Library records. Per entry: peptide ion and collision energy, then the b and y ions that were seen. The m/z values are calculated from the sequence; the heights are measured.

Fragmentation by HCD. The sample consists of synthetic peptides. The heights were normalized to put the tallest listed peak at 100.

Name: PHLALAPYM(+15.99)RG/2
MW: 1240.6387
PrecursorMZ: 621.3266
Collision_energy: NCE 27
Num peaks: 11
235.119 100 b2
348.203 20 b3
419.240 16 b4
532.324 19 b5
572.800 31 y10^2+
603.361 14 b6
639.292 30 y5
710.329 29 y6
823.413 25 y7
894.450 43 y8
1007.534 53 y9

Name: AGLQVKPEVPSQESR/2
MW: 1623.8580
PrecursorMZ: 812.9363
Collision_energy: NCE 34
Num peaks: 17
175.119 2 y1
242.150 20 b3
262.151 6 y2
370.208 26 b4
469.277 10 b5
514.754 2 y9^2+
578.801 6 y10^2+
692.365 1 y12^2+
703.337 18 y6
802.405 9 y7
823.467 1 b8
922.536 2 b9
931.448 4 y8
1028.501 100 y9
1156.596 21 y10
1255.664 10 y11
1383.723 1 y12

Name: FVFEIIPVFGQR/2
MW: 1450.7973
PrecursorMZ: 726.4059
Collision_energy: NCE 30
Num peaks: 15
175.119 1 y1
247.144 21 b2
352.198 3 y6^2+
360.199 2 y3
394.213 7 b3
507.267 3 y4
523.255 18 b4
606.336 1 y5
636.339 9 b5
703.389 100 y6
749.423 1 b6
816.473 39 y7
929.557 23 y8
1058.599 16 y9
1205.668 23 y10

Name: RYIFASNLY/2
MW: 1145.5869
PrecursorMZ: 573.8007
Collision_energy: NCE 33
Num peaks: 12
182.081 20 y1
290.666 1 b4^2+
295.165 7 y2
320.172 1 b2
326.184 3 b5^2+
433.256 10 b3
483.264 5 b8^2+
580.324 18 b4
651.361 25 b5
738.393 14 b6
852.436 100 b7
965.520 15 b8

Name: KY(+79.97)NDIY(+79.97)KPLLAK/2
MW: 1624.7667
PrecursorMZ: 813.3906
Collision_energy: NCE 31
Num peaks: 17
147.113 20 y1
218.150 68 y2
331.234 57 y3
372.132 61 b2
486.175 25 b3
541.371 100 y5
601.202 49 b4
704.819 16 b10^2+
714.286 52 b5
740.338 62 b11^2+
749.343 75 y11^2+
912.495 60 y7
957.315 30 b6
1025.579 21 y8
1085.410 27 b7
1254.649 28 y10
1295.547 21 b9

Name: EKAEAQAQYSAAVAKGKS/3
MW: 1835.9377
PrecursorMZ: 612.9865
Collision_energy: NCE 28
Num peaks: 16
258.145 9 b2
329.182 22 b3
458.225 7 b4
529.262 7 b5
555.301 20 y11^2+
590.820 28 y12^2+
654.849 24 y13^2+
657.320 7 b6
690.367 50 y14^2+
728.357 18 b7
754.889 37 y15^2+
790.407 100 y16^2+
802.407 7 b16^2+
854.455 5 y17^2+
1109.595 12 y11
1180.632 8 y12

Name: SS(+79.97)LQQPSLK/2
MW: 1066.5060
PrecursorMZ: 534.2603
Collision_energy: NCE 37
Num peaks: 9
147.113 30 y1
255.038 3 b2
260.197 15 y2
347.229 15 y3
350.703 1 y6^2+
444.282 100 y4
572.340 15 y5
700.399 28 y6
813.483 4 y7

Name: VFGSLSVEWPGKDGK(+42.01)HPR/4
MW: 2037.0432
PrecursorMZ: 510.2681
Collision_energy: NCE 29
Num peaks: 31
175.119 1 y1
205.119 1 y3^2+
247.144 11 b2
272.172 8 y2
304.166 1 b3
318.682 3 y5^2+
345.189 14 y9^3+
407.216 2 y10^3+
409.231 4 y3
440.243 1 y7^2+
468.754 10 y8^2+
483.253 1 y12^3+
504.282 1 b5
512.264 3 y13^3+
517.281 100 y9^2+
549.958 5 y14^3+
579.336 2 y4
591.314 1 b6
597.976 4 y16^3+
610.320 39 y10^2+
636.358 7 y5
646.999 1 y17^3+
674.841 24 y11^2+
724.376 18 y12^2+
751.385 10 y6
767.892 61 y13^2+
824.434 11 y14^2+
867.950 6 y15^2+
896.460 10 y16^2+
936.501 4 y8
1033.554 14 y9

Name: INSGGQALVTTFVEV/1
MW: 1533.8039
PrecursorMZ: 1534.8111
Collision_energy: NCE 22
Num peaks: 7
741.389 16 b8
840.457 80 b9
941.505 23 b10
1042.553 33 b11
1189.621 60 b12
1288.690 100 b13
1417.732 51 b14

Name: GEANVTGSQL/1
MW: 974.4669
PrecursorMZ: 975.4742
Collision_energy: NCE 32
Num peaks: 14
187.071 44 b2
258.108 37 b3
260.160 35 y2
347.193 22 y3
372.151 73 b4
404.214 10 y4
471.220 100 b5
505.262 91 y5
572.267 58 b6
604.330 17 y6
629.289 29 b7
716.321 33 b8
718.373 3 y7
844.380 13 b9

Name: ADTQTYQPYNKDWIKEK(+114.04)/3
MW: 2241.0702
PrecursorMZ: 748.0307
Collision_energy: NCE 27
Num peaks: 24
187.071 13 b2
261.156 1 y1
288.119 9 b3
416.178 3 b4
517.225 7 b5
518.293 18 y3
530.793 3 y7^2+
587.814 5 y8^2+
631.377 10 y4
669.346 4 y9^2+
717.872 85 y10^2+
781.902 8 y11^2+
808.347 3 b7
817.457 11 y5
863.433 40 y12^2+
913.957 100 y13^2+
932.484 13 y6
977.987 23 y14^2+
1028.510 20 y15^2+
1060.579 4 y7
1086.024 5 y16^2+
1174.621 7 y8
1425.628 2 b12
1434.738 19 y10

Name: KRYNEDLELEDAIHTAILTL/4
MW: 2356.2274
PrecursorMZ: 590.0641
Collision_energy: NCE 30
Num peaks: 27
132.102 100 y1
233.150 87 y2
346.180 1 b5^2+
346.234 3 y3
403.693 18 b6^2+
460.235 16 b7^2+
524.757 30 b8^2+
576.285 10 b14^3+
581.299 29 b9^2+
609.967 43 b15^3+
633.646 86 b16^3+
645.820 13 b10^2+
671.341 29 b17^3+
691.352 4 b5
703.333 13 b11^2+
709.036 3 b18^3+
738.852 11 b12^2+
742.718 11 b19^3+
795.394 7 b13^2+
806.379 7 b6
863.923 10 b14^2+
914.447 10 b15^2+
919.463 5 b7
949.966 88 b16^2+
1006.508 100 b17^2+
1048.506 9 b8
1063.050 23 b18^2+

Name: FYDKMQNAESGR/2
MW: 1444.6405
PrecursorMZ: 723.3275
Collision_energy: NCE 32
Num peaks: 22
175.119 11 y1
232.140 5 y2
311.139 13 b2
319.172 21 y3
426.166 17 b3
448.215 9 y4
510.748 38 y9^2+
519.252 17 y5
554.261 6 b4
568.262 46 y10^2+
633.295 40 y6
649.793 27 y11^2+
685.301 17 b5
761.354 69 y7
813.360 6 b6
892.394 100 y8
927.403 2 b7
998.440 2 b8
1020.489 23 y9
1127.483 2 b9
1135.516 46 y10
1298.579 4 y11

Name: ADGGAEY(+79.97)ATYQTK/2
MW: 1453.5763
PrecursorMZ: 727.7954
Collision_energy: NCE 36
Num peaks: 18
147.113 25 y1
187.071 47 b2
244.093 17 b3
248.160 87 y2
301.114 52 b4
372.151 12 b5
376.219 59 y3
539.282 89 y4
542.223 7 y8^2+
577.742 9 y9^2+
640.330 83 y5
711.367 98 y6
744.224 6 b7
954.397 100 y7
1083.439 50 y8
1154.477 21 y9
1211.498 9 y10
1268.520 9 y11